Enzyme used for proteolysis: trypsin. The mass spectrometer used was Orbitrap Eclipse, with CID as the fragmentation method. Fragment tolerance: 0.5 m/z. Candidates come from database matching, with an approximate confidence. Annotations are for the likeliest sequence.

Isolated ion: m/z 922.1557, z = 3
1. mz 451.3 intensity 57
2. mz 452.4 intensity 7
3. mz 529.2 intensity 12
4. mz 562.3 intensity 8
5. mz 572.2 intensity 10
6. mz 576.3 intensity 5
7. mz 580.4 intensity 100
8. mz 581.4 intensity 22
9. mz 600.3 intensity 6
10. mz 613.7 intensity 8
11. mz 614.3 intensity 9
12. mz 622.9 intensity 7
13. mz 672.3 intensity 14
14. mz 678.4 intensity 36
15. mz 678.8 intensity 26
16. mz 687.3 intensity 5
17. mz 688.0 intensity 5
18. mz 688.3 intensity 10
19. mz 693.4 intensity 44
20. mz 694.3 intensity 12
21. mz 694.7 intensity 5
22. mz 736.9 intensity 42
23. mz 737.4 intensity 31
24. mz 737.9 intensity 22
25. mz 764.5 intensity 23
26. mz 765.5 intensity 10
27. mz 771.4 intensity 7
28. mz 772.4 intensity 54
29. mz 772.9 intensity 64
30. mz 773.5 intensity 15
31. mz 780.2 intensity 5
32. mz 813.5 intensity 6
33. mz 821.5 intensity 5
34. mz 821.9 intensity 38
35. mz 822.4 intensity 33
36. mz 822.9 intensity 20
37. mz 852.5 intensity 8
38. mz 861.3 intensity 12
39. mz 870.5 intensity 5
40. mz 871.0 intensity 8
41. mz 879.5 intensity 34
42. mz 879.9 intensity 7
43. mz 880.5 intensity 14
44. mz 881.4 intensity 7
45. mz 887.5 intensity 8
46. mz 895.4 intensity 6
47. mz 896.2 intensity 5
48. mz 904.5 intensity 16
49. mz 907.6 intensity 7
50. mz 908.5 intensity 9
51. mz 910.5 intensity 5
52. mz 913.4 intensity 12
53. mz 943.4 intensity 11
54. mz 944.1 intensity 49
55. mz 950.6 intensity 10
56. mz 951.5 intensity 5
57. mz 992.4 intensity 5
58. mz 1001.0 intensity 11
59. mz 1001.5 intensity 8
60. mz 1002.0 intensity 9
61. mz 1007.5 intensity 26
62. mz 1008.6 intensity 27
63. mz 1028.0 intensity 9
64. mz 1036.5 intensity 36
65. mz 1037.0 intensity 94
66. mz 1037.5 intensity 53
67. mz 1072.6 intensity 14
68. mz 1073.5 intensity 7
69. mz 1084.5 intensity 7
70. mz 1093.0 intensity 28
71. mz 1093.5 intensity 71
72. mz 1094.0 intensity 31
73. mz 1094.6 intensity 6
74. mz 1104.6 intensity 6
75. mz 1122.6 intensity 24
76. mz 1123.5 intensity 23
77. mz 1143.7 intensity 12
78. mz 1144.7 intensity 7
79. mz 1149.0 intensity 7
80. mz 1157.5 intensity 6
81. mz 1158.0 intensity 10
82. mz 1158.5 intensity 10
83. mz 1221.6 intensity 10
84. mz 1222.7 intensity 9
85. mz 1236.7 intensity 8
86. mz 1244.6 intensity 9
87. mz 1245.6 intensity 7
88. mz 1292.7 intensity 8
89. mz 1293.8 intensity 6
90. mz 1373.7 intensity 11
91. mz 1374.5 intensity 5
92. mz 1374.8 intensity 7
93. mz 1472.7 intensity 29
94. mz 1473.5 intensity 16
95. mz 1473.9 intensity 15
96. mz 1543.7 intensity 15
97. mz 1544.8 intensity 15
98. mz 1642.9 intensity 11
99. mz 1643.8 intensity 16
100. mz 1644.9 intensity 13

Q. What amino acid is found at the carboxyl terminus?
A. K, lysine.

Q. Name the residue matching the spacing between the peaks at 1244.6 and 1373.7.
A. The peaks are 129.1 apart, matching glutamate (E) with residue mass 129.0.

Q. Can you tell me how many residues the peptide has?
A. Its length is 21 residues.

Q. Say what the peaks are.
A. 580.4 (y2) | 1037.0 (b18^2) | 1093.5 (b19^2) | 451.3 (y1) | 772.4 (b12^2) | 693.4 (y3) | 736.9 (b11^2) | 821.9 (b13^2) | 678.4 (b10-H2O^2) | 879.5 (y5) | 1472.7 (b11) | 1007.5 (y7) | 1122.6 (y8) | 764.5 (y4) | 581.4 (y2 13C) | 1473.5 (b11 13C) | 1544.8 (b12 13C) | 1543.7 (b12) | 1072.6 (b7) | 694.3 (y3 13C) | 1143.7 (b8) | 1642.9 (b13) | 1373.7 (b10) | 1001.0 (b17^2) | 943.4 (b16^2) | 1221.6 (y9) | 950.6 (y6) | 765.5 (y4 13C) | 1244.6 (b9) | 908.5 (b15^2) | 1222.7 (y9 13C) | 852.5 (b5) | 1292.7 (y10) | 1245.6 (b9 13C) | 1144.7 (b8 13C) | 452.4 (y1 13C) | 1073.5 (b7 13C) | 1157.5 (b20^2) | 1104.6 (y8-H2O) | 1293.8 (y10 13C) | 870.5 (b14-H2O^2) | 951.5 (y6 13C) | 576.3 (b3)

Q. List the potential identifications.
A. (tmtpro)-SLAFEGYATEVAVDGADALEK(tmtpro) (99%)

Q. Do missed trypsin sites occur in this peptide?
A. No, none.